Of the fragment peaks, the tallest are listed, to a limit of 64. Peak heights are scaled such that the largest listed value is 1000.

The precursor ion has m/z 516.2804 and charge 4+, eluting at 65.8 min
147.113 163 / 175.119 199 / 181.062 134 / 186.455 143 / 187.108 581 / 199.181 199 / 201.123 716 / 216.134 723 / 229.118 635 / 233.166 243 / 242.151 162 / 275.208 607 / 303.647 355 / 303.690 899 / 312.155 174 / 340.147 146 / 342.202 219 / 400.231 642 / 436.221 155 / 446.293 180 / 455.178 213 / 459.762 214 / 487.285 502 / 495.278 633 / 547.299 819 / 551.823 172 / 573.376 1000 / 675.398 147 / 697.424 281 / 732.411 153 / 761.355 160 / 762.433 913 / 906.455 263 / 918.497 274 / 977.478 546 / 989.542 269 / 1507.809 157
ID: QKELGDAAFLAGVSKFPQR (good, 90%)
Modifications: none
Calculated monoisotopic mass: 2061.1007 Da
Precursor mass error: -4.0 ppm
Matched intensity: 28%
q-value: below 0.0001
Protein match: SUF system NifU family Fe-S cluster assembly protein (IGS65_006570, A0AAX1K1Z6)
Species: Streptococcus mutans
Precursor neutral mass: 2061.092 Da
Order taken from the database: Q1-F9, G12-V13, P17-Q18
Ion assignments:
175.119: y1
242.151: LAG internal
400.231: y3
459.762: y8 2+
495.278: y9 2+
547.299: y4
551.823: y10 2+
675.398: y5
762.433: y6

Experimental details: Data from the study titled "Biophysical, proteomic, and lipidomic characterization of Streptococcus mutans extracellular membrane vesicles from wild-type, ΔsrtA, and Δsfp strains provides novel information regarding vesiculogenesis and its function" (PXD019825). Organism of origin: Streptococcus mutans serotype C. Conditions of this sample: material: cytoplasmic membrane; medium: Terleckyj defined medium; genotype: wild type. Peptides were produced with trypsin as the protease. Mass spectrometer: Q Exactive HF.